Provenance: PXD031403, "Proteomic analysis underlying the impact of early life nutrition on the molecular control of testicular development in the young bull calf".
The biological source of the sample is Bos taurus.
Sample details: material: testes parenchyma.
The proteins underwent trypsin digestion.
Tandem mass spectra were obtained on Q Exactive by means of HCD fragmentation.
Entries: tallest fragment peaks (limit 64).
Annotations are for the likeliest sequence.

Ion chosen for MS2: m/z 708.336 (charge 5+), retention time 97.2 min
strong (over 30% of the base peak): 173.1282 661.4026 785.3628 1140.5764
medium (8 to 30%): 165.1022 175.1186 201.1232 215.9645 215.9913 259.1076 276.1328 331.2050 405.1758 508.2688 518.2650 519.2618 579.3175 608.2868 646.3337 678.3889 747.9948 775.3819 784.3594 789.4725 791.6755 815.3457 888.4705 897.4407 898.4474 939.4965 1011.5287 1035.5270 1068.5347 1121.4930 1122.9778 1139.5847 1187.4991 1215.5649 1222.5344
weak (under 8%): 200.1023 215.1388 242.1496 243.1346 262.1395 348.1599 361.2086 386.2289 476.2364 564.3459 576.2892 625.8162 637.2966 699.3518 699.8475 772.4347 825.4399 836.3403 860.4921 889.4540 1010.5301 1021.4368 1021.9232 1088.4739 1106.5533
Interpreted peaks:
173.13  a2
175.12  y1
201.12  b2
331.21  y5++
564.35  y4
661.40  y5
747.99  b19+++
772.43  y6-NH3
789.47  y6
791.68  b20+++
815.35  b21+++
860.49  y7
1121.49  b19++
1222.53  b21++
First choice: VTMDDFLTAHHEMGHIQYDMAYAAQPYLLR
Match confidence: 0.90
Cleavages seen: 9 of 29
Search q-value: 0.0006
Organism: Bos taurus
Precursor neutral mass: 3536.644 Da
Probable second peptide in the scan: TVM(ox)ENFVAFVDK [z=2] - y2 262.14, b3 348.16, y3 361.21, y5 579.32, y8 939.50, y9 1068.53, y10 1215.56